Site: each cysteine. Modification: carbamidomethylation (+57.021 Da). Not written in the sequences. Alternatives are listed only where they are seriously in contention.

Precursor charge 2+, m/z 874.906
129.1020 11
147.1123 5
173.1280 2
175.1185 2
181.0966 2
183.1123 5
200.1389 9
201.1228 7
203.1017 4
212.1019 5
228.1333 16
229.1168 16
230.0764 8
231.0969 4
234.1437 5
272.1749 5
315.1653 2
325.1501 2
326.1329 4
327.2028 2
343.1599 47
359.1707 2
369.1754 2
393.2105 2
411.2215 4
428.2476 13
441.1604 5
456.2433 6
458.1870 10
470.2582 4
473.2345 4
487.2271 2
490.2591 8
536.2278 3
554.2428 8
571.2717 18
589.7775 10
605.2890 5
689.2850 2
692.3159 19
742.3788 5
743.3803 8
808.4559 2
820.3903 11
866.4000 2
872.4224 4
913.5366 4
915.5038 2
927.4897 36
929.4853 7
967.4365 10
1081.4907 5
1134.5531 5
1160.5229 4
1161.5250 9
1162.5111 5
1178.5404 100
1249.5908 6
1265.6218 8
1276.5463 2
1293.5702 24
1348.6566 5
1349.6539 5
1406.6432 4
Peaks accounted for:
m/z 147.1123: y(1)
m/z 234.1437: y(2)
m/z 490.2591: y(4)
m/z 605.2890: y(5)
m/z 692.3159: y(6)
m/z 820.3903: y(7)
m/z 967.4365: y(8)
m/z 1081.4907: y(9)
m/z 1178.5404: y(10)
m/z 589.7775: y(10)++
m/z 1293.5702: y(11)
m/z 1406.6432: y(12)
m/z 229.1168: b(2)
m/z 343.1599: b(3)
m/z 456.2433: b(4)
m/z 571.2717: b(5)
m/z 129.1020: y(1)-H2O
m/z 473.2345: y(4)-NH3
m/z 1160.5229: y(10)-H2O
m/z 1161.5250: y(10)-NH3
m/z 1276.5463: y(11)-NH3
m/z 325.1501: b(3)-H2O
m/z 326.1329: b(3)-NH3
m/z 554.2428: b(5)-NH3
m/z 201.1228: a(2)
m/z 315.1653: a(3)
m/z 428.2476: a(4)
m/z 866.4000: precursor-NH3++
m/z 200.1389: int. NL-CO
m/z 212.1019: int. PN
m/z 228.1333: int. NL
m/z 230.0764: int. DN
m/z 359.1707: int. PNF
m/z 458.1870: int. DNLD
m/z 487.2271: int. PNFQ
m/z 689.2850: int. PNFQSD
Peptide call: LDNLDPNFQSDQQSK - near certain
Formula: C73H113N21O29; Monoisotopic mass: 1747.8013 Da; Explained intensity: 73%; Backbone bonds with an ion: 12 of 14; Protein: Histone-lysine N-methyltransferase EHMT2 (EHMT2, Q96KQ7); Position in protein: 671-685; Protein's organism: Homo sapiens; Precursor neutral mass: 1747.797 Da; Residues the ladder does not order: L1-D2

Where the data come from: The sample was prepared from Homo sapiens. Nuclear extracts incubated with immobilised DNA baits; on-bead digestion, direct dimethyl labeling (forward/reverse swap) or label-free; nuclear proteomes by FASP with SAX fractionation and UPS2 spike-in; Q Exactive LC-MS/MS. Experimental condition: strain: K562; treatment: none (nuclear proteome); extract: nuclear extract, FASP digest; method: label-free, UPS2 spike-in. Fragmentation: HCD.